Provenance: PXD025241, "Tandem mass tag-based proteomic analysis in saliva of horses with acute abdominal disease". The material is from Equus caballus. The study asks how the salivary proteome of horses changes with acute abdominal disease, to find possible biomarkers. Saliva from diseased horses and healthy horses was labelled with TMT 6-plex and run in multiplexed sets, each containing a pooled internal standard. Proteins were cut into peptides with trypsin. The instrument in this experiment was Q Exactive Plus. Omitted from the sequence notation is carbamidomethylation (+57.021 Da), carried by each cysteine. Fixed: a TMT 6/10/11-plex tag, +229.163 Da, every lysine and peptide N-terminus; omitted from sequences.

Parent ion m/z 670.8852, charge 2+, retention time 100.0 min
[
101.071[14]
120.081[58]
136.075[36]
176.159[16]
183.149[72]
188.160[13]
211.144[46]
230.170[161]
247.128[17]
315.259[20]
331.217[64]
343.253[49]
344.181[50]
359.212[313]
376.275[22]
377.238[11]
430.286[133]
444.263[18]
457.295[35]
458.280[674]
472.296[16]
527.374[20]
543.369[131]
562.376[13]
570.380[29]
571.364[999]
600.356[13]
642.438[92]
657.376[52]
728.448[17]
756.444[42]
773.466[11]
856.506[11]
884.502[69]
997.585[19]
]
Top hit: LEQGVQLPLD, probability 90%
Chemical formula: C57[13C]4H102N13[15N]O19
Calculated mass: 1339.7550 Da
Mass error: +0.6 ppm
Backbone bonds with an ion: 8 of 9
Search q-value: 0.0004
Source protein: BPI fold containing family A member 2 (BPIFA2, F7DU87)
Position in protein: 239-248
Taxon: Equus caballus
Precursor neutral mass: 1339.756 Da
Specificity: one end was not made by the enzyme
Marked peaks: imm Q 101.071, whole tag 230.170, y2 247.128, a1 315.259, b1 343.253, y3 344.181, b2 472.296, b3 600.356, b4 657.376, a5 728.448, b5 756.444, a6 856.506, b6 884.502, b7 997.585